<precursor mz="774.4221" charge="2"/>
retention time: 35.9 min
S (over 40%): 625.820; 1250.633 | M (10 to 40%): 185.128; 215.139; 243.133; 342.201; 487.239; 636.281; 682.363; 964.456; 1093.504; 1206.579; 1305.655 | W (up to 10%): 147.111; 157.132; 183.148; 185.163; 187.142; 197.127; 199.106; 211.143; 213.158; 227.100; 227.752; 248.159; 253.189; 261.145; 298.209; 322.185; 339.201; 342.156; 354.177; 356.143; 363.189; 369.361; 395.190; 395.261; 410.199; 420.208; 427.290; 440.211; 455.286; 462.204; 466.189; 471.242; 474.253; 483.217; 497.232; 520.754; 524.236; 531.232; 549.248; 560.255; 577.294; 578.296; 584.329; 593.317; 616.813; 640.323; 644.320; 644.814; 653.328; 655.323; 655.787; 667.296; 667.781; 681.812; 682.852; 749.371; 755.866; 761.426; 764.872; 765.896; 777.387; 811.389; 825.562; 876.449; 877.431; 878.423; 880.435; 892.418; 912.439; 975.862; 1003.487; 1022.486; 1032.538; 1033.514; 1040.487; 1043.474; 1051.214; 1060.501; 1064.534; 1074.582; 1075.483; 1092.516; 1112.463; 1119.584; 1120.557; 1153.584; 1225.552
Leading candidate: ALIPLQTEAHPETK [99%]
Modifications: none
Molecular formula: C69H114N18O22
Calculated mass: 1546.8355 Da
Share of listed intensity explained: 38%
Backbone bonds with an ion: 9 of 13
Ion assignments:
147.111 → y1
157.132 → a2
185.128 → b2
248.159 → y2
298.209 → b3
339.201 → PLQ internal
395.261 → b4
474.253 → y4
520.754 → y9++
577.294 → y10++
616.813 → y11-H2O++
625.820 → y11++
640.323 → PLQTEA internal
811.389 → y7
912.439 → y8
1022.486 → y9-H2O
1040.487 → y9
1074.582 → b10
1153.584 → y10
1250.633 → y11

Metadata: Tandem mass spectra were obtained by HCD. No biological sample was used; the peptides were synthesised.